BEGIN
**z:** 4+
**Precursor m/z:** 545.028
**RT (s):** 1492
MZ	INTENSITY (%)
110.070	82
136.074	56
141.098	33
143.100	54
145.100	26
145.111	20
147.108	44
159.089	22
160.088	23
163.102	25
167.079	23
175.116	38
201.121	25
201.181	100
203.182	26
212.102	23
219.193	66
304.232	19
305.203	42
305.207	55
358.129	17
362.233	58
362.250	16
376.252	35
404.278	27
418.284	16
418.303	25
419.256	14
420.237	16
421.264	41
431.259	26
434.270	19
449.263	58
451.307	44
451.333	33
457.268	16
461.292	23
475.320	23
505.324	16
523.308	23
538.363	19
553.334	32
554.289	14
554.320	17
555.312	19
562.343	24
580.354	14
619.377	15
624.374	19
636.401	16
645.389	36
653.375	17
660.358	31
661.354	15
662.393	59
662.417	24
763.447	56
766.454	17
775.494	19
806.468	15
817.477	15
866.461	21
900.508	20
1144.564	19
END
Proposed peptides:
- (itraq8)-GSPNIEMDEHTFLINR (prob. 0.99)
Elemental formula: C87[13C]7H149N26[15N]O30S
Calculated mass: 2176.0890 Da
Share of listed intensity explained: 26%
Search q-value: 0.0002
Neutral mass: 2176.083 Da
Order not shown by the fragments: P3-N4, I5-M7, D8-E9, F12-N15
Matched peaks:
- 110.070: imm H
- 175.116: y_1
- 362.233: b_1
- 421.264: a_2
- 431.259: b_2-18
- 449.263: b_2
- 660.358: b_4
- 662.393: y_5
- 763.447: y_6
- 900.508: y_7
- 1144.564: y_9

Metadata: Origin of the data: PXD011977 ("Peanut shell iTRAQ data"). The sample was obtained from Arachis hypogaea. Experimental condition: run type: fraction series; material: shell; extract: high-pH reversed-phase peptide fraction; itraq channels: mixed treatment conditions. Protein cleavage by trypsin. The instrument in this experiment was TripleTOF 5600.